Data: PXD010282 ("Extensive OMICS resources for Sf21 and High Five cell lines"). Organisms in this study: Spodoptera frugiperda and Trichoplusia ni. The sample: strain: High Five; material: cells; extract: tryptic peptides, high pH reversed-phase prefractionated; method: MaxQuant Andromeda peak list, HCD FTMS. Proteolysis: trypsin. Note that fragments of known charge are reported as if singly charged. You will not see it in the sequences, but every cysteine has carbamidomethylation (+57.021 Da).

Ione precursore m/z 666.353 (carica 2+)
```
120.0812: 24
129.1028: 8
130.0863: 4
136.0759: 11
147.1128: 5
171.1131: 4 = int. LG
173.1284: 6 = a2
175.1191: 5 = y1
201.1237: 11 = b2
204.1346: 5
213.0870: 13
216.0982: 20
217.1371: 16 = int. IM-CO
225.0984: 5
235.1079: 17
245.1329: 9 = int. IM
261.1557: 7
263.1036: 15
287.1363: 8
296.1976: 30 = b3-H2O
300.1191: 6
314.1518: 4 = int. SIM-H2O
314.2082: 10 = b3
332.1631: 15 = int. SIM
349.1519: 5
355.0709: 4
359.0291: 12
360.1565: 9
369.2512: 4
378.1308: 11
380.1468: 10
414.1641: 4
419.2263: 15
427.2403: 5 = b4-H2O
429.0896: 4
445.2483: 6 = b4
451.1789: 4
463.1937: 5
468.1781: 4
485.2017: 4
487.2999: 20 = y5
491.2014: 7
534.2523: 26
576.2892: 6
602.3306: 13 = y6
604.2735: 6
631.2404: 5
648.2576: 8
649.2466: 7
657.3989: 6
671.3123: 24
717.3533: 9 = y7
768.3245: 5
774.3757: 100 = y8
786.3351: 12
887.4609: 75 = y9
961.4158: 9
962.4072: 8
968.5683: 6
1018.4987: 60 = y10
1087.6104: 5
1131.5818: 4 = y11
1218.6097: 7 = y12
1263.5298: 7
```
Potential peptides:
1. LSIMLGDDGLAAR (prob. 99%)
Elemental formula: C56H98N16O19S | Calculated monoisotopic mass: 1330.6915 Da | Intensity explained: 51% | Backbone bonds with an ion: 9 of 12 | Protein: Uncharacterized protein LOC113502904 (LOC113502904, A0A7E5WID5) | Position in protein: 168-180 | Precursor neutral mass: 1330.691 Da | Order not fixed by the main ion series: G9-A12